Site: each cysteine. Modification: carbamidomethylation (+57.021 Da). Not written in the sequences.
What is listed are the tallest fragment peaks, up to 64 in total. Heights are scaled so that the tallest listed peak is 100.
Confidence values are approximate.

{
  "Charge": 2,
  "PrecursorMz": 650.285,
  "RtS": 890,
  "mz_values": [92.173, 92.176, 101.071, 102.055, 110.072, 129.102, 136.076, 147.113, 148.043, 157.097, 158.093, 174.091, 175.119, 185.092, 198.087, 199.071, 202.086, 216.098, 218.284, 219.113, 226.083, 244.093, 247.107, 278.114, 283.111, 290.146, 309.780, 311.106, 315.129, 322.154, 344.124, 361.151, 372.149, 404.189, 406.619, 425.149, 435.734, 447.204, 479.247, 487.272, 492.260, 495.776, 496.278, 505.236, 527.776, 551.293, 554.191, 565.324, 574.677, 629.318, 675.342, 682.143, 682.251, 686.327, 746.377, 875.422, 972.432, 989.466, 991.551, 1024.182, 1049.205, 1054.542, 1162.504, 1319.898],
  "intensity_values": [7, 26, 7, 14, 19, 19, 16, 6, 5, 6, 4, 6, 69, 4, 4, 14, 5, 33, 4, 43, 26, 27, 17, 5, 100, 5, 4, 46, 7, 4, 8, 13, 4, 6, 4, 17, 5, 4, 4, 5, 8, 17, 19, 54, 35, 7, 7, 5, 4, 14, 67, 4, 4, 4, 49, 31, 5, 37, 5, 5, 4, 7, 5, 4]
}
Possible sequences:
* M(ox)YNEAGITNDR - 99%
Modified residues: oxidation on M1 | Elemental formula: C52H82N16O21S | Calculated monoisotopic mass: 1298.5561 Da | Protein's organism: Aliivibrio salmonicida | Measured neutral mass: 1298.555 Da
Fragment matches: 102.055: Imm-E; 136.076: Imm-Y; 158.093: y1-NH3; 175.119: y1; 198.087: int TN-H2O; 216.098: int TN; 226.083: int NE-H2O; 244.093: int NE; 247.107: b2-CH4SO; 278.114: int YN; 283.111: a2; 290.146: y2; 311.106: b2; 315.129: int NEA; 361.151: b3-CH4SO; 372.149: int NEAG; 404.189: y3; 425.149: b3; 505.236: y4; 554.191: b4; 675.342: y6; 682.251: b6; 746.377: y7; 875.422: y8; 972.432: y9-NH3; 989.466: y9

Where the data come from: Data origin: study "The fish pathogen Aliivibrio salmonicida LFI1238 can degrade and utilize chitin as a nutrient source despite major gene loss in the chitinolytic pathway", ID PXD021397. The sample was sourced from Aliivibrio salmonicida LFI1238. Experimental condition: strain: LFI1238; medium: minimal medium with 1% beta-chitin as sole carbon source; time: mid-exponential phase. The sample was digested using trypsin. Peptides were fragmented with HCD and the spectra were recorded on Q Exactive.